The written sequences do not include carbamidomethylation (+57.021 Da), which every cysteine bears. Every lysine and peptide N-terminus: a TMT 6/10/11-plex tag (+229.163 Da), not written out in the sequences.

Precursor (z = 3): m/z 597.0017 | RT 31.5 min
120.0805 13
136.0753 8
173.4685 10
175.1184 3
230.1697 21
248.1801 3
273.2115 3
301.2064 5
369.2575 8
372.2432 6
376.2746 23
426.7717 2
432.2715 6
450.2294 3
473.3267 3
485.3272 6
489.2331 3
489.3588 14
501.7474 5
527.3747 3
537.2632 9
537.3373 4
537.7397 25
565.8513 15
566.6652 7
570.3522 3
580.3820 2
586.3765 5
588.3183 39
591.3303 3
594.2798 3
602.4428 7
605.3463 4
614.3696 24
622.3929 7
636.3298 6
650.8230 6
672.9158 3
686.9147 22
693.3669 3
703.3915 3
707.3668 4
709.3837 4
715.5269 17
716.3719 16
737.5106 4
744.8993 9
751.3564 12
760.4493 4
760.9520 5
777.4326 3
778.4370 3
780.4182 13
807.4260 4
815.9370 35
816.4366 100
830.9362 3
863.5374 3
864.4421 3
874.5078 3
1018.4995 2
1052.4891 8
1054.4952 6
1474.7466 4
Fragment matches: nothing assigned
Candidates: unassigned
Observed mass: 1787.983 Da

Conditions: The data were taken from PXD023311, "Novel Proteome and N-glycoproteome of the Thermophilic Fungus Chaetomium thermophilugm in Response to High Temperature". Derived from Thermochaetoides thermophila. Experimental condition: strain: CGMCC 3.17990; material: mycelium; medium: CCM medium; time: 3 days growth; temperature: 30, 50 and 55 °C mixed in one TMT set; fraction: 6. Enzymatic digestion was performed using trypsin. Recorded with HCD fragmentation (instrument: Q Exactive Plus).